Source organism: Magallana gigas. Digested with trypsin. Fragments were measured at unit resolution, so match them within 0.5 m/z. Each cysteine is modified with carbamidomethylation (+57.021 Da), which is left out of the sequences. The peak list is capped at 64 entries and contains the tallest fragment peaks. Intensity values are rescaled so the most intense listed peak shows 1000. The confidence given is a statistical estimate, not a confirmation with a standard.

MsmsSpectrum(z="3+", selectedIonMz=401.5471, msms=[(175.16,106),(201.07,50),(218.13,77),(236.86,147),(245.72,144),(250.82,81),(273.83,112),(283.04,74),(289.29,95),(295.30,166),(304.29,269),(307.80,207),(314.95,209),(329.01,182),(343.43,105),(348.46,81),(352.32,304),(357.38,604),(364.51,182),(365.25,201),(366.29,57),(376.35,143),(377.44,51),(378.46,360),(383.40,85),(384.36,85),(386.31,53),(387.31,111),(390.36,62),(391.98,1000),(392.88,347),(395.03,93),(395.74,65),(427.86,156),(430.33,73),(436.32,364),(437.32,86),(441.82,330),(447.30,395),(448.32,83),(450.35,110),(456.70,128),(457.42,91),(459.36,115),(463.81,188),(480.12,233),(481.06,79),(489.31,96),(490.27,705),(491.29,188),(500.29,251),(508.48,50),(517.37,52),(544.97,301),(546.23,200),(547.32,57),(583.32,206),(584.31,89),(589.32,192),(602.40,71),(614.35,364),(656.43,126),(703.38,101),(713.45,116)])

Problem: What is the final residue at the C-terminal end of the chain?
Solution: That is arginine (R).

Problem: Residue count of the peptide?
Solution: Residues: 9.

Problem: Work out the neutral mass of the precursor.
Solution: M = (m/z − 1.00728) × 3 = 1201.619 Da.

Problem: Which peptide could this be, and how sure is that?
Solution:
1. RETINVWER 0.99

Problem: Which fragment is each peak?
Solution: y3 at 490.27; b6++ at 357.38; b5 at 614.35; y5++ at 352.32; y2 at 304.29; b4 at 500.29; b5++ at 307.80; y4 at 589.32; y3 13C at 491.29; y4++ at 295.30; b6 at 713.45; y7++ at 459.36; b3 at 387.31; b7++ or y7-H2O++ at 450.35; y1 at 175.16; y5 at 703.38; b4++ at 250.82; precursor-H2O+++ at 395.74